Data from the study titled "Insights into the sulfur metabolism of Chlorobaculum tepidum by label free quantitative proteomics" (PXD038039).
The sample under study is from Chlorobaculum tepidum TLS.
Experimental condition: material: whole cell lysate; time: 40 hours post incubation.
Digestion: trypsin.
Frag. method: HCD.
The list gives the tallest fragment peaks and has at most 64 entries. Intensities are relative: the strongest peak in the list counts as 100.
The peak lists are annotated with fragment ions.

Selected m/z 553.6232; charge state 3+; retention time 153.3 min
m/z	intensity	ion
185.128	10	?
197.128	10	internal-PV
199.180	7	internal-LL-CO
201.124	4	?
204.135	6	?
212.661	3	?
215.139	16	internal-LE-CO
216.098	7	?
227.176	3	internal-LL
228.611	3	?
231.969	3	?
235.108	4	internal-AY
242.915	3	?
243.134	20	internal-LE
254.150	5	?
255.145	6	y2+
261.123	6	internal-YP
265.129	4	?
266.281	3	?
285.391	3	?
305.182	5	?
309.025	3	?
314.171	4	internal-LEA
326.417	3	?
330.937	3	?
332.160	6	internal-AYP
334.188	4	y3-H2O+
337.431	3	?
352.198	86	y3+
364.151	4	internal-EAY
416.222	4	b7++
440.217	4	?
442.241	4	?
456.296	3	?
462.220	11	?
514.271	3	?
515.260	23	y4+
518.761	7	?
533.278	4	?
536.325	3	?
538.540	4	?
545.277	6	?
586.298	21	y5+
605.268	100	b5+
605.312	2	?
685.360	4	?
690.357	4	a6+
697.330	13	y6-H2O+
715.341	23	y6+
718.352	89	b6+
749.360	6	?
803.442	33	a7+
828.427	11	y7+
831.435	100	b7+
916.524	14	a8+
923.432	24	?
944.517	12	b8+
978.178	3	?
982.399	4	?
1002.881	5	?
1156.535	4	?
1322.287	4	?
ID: RFGEDLLLEAYPVH, probability 0.99
Chemical formula: C77H115N19O22 | Precursor mass error: +0.8 ppm | Share of listed intensity explained: 78% | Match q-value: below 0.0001 | Organism: Chlorobaculum tepidum | Stretches of unproven order: R1-D5, V13-H14